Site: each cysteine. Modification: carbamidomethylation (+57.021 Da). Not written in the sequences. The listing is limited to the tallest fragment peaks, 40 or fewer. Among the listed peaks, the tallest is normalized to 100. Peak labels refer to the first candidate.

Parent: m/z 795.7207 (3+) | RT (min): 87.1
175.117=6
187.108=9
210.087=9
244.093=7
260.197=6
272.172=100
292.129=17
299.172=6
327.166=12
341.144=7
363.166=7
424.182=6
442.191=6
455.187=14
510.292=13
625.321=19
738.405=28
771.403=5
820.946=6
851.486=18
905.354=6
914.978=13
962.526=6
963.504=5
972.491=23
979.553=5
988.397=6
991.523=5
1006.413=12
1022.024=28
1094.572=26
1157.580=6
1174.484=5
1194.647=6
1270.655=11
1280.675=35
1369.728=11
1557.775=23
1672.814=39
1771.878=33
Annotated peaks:
260.197	y2
510.292	y4
625.321	y5
738.405	y6
851.486	y7
979.553	y8
1094.572	y9
1280.675	y11
292.129	b3
363.166	b4
905.354	b9
1006.413	b10
962.526	y8-NH3
988.397	b10-H2O
341.144	int(PEN)
442.191	int(PENT)
What it could be: {"AGYASDPENTVSVDQLLDSYIK": 0.99}
Molecular formula: C104H161N25O39; Theoretical neutral mass: 2384.1384 Da; Backbone bonds with an ion: 12 of 21

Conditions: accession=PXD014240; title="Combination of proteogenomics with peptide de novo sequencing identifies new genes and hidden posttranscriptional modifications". The sample derives from Sordaria macrospora. Conditions of this sample: strain: R19027 (wild type); genotype: wild type; genome: PRJNA391581; material: mycelium; time: 7 days; medium: BMM liquid medium; method: trypsin digestion, pH 8. Proteins were proteolysed with trypsin.